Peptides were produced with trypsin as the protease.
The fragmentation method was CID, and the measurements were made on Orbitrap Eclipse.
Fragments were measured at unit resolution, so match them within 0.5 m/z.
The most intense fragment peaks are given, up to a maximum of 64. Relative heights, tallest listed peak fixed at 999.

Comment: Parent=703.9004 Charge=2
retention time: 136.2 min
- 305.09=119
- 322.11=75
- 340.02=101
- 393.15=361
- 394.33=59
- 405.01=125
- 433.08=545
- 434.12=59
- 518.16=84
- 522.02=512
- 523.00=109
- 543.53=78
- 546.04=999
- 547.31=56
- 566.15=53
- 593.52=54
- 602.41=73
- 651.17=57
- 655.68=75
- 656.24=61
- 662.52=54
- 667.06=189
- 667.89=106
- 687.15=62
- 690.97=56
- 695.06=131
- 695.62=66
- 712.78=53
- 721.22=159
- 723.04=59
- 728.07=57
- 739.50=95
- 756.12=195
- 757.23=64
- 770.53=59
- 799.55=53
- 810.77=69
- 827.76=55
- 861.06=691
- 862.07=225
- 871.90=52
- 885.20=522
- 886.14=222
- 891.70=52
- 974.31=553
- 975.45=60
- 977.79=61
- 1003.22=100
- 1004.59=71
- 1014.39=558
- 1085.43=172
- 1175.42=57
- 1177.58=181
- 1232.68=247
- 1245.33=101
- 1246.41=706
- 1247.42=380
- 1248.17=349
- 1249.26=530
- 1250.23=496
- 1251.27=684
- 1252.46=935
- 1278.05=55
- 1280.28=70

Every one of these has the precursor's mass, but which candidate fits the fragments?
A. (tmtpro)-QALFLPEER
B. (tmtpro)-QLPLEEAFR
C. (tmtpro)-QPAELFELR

(tmtpro)-QLPLEEAFR, option B. Counting the matched b and y ions gives 4 for A, 13 for B and 3 for C.

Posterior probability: 0.99
Peaks accounted for: 305.09 -> y2-NH3 | 322.11 -> y2 | 393.15 -> y3 | 394.33 -> y3 isotope | 405.01 -> a1 | 433.08 -> b1 | 434.12 -> b1 isotope | 518.16 -> a2 | 522.02 -> y4 | 523.00 -> y4 isotope | 546.04 -> b2 | 651.17 -> y5 | 756.12 -> b4 | 757.23 -> b4 isotope | 861.06 -> y7 | 862.07 -> y7 isotope | 885.20 -> b5 | 886.14 -> b5 isotope | 974.31 -> y8 | 975.45 -> y8 isotope | 1014.39 -> b6 | 1085.43 -> b7 | 1232.68 -> b8